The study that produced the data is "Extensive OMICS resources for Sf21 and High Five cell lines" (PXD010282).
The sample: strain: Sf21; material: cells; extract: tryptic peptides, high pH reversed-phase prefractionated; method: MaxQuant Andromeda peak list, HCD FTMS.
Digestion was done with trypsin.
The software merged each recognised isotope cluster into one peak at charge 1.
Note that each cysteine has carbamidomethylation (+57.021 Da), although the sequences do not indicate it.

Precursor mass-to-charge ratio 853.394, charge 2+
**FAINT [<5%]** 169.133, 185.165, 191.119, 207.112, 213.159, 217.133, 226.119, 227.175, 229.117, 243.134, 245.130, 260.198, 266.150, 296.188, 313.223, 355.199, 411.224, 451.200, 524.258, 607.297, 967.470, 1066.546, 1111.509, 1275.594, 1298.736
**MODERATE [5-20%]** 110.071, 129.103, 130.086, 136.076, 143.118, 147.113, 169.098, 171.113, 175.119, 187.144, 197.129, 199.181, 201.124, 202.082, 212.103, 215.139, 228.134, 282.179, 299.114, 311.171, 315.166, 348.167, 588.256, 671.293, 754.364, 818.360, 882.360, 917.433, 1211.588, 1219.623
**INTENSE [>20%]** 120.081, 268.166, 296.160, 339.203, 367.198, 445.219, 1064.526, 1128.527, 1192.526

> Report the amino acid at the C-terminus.
Arginine, symbol R.

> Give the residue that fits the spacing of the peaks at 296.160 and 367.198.
A gap of 71.038 fits alanine (A), residue mass 71.037.

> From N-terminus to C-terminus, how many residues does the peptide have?
Peptide length = 14 residues.

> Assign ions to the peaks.
175.12 (y1 +R), 451.20 (y3 +M[+15.9949]E), 588.26 (y4 +H), 882.36 (y6 +FM[+15.9949]), 1192.53 (y9 +PNV), 296.16 (b3 +[-17.0265]-QLA), 367.20 (b4 +A), 524.26 (y4-CH4SO), 671.29 (y5-CH4SO), 818.36 (y6-CH4SO), 917.43 (y7-CH4SO), 1128.53 (y9-CH4SO), 1275.59 (y10-CH4SO), 207.11 (b2-H2O), 197.13 (a2), 268.17 (a3), 339.20 (a4), 311.17 (int PNV), 110.07 (immonium H), 120.08 (immonium F)

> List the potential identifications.
- [-17.0265]-QLAAFPNVFM[+15.9949]HM[+15.9949]ER (prob. 99%)